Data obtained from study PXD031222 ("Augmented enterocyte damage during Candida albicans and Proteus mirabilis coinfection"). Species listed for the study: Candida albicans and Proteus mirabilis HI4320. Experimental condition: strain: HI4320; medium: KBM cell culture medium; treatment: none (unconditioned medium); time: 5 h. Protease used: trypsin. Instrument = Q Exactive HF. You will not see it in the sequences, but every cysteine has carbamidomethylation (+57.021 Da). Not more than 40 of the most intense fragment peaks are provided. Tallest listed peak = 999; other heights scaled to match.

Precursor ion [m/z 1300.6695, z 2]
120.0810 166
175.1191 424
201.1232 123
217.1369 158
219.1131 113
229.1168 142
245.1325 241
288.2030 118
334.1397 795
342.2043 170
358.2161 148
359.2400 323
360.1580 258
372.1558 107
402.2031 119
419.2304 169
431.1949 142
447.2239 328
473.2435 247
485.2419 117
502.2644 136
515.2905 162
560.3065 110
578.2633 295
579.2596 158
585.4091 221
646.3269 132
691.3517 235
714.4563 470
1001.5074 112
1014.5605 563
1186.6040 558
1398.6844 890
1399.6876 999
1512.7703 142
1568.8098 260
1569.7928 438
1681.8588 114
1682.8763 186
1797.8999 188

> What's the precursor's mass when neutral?
2599.324 Da, calculated as (m/z − 1.00728) × 2.

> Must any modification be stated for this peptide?
No, none.

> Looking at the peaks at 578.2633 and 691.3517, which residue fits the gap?
A difference of 113.0884 is observed; it matches leucine or isoleucine (L/I), residue mass 113.0841.

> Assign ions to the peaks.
{"175.1191": "y1 +R", "288.2030": "y2 +L", "359.2400": "y3 +A", "585.4091": "y5 +LI", "714.4563": "y6 +E", "1014.5605": "y9 +GQD", "1186.6040": "y11 +GD", "1398.6844": "y13 +PD", "219.1131": "b2 +AF", "334.1397": "b3 +D", "447.2239": "b4 +L", "578.2633": "b5 +M", "691.3517": "b6 +L", "419.2304": "a4", "201.1232": "internal DL-CO", "217.1369": "internal LM-CO", "229.1168": "internal DL", "245.1325": "internal LM", "342.2043": "internal LLD", "358.2161": "internal LML", "360.1580": "internal DLM", "473.2435": "internal DLML", "120.0810": "immonium F", "1399.6876": "y13 M+1"}

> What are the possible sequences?
  AFDLMLLDLGLPDGDGQDELIALR (99%)

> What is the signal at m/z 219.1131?
The signal at m/z 219.1131 corresponds to b2, namely the first 2 residues (AF), charge 1+.

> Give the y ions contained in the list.
y1, y2, y3, y5, y6, y9, y11 and y13.

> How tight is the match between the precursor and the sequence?
Error +1.6 ppm vs. calculated m/z 1300.6675.